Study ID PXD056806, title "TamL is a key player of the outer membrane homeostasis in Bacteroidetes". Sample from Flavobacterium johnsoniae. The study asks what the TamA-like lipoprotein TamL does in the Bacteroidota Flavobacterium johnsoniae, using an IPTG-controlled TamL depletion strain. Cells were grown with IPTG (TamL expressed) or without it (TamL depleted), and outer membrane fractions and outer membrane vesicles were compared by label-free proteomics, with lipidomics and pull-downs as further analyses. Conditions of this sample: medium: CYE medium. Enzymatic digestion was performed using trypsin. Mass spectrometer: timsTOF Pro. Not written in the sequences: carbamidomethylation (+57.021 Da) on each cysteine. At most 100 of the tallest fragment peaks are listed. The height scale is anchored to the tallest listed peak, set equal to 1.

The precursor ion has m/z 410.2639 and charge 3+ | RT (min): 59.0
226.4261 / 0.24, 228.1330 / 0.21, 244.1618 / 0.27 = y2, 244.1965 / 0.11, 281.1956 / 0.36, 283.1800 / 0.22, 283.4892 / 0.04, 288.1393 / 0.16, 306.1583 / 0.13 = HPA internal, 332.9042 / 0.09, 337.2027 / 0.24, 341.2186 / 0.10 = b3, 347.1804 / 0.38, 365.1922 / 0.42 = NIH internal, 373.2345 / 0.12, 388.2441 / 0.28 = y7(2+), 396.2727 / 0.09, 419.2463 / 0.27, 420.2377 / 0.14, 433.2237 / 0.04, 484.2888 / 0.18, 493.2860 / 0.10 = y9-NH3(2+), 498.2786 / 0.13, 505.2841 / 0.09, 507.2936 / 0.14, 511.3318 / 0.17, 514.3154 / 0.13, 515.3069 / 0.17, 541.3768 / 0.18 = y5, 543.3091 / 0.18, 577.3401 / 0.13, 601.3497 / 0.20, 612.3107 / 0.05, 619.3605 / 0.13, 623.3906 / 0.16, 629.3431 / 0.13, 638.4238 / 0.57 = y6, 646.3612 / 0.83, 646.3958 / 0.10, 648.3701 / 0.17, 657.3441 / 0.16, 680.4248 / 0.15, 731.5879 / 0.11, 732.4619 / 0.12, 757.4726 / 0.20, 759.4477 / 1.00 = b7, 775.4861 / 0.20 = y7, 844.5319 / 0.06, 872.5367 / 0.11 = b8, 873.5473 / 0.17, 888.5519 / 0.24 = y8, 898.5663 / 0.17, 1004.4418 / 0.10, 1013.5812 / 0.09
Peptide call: IINIHPALLPK
Match probability: 99%
Alternative assignments: -
Explained intensity: 34%; Backbone bonds with an ion: 7 of 10; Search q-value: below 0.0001; Protein: Phosphoribosylglycinamide formyltransferase (purN, A0A1M5HCP1); Residues: 99-109; Neutral mass: 1227.770 Da; Order not shown by the fragments: I1-N3, P10-K11